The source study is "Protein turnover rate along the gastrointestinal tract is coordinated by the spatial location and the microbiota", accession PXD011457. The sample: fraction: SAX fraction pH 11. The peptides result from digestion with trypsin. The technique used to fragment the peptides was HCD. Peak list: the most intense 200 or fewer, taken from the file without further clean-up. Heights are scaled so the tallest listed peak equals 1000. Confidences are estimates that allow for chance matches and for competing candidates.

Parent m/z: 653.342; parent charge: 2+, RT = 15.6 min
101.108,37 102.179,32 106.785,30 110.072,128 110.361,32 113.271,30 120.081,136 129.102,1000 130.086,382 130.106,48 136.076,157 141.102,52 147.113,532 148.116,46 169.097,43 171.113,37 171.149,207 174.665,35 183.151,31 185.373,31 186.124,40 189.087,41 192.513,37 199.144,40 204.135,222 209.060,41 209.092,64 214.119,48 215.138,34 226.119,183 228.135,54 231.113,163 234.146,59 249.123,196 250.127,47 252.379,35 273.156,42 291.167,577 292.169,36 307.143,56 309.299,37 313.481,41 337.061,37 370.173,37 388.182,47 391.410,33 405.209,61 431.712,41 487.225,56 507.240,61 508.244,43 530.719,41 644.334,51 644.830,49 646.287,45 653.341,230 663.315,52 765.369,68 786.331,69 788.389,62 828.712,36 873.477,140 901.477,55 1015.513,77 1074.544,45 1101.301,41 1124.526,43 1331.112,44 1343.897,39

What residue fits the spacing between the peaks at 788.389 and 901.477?
For a gap of 113.088, the match is leucine or isoleucine (L/I), with residue mass 113.084.

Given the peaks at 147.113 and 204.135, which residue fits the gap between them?
Spacing 57.022 -> glycine (G), residue mass 57.021.

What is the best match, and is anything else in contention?
QSRDISTLNSGK
ID confidence: 0.99
Also possible: -

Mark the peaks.
101.108 Imm-K, 129.102 y1-H2O, 130.086 y1-NH3, 130.106 y1-H2O 13C, 147.113 y1, 148.116 y1 13C, 186.124 y2-H2O, 204.135 y2, 273.156 y3-H2O, 291.167 y3, 292.169 y3 13C, 388.182 y4-NH3, 405.209 y4, 487.225 b4, 644.334 precursor-H2O++, 644.830 precursor-H2O++ 13C, 653.341 precursor++, 788.389 b7, 873.477 a8, 901.477 b8, 1015.513 b9

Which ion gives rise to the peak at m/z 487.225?
The peak at m/z 487.225 is the ion b4, which here means the first 4 residues (QSRD), charge 1+.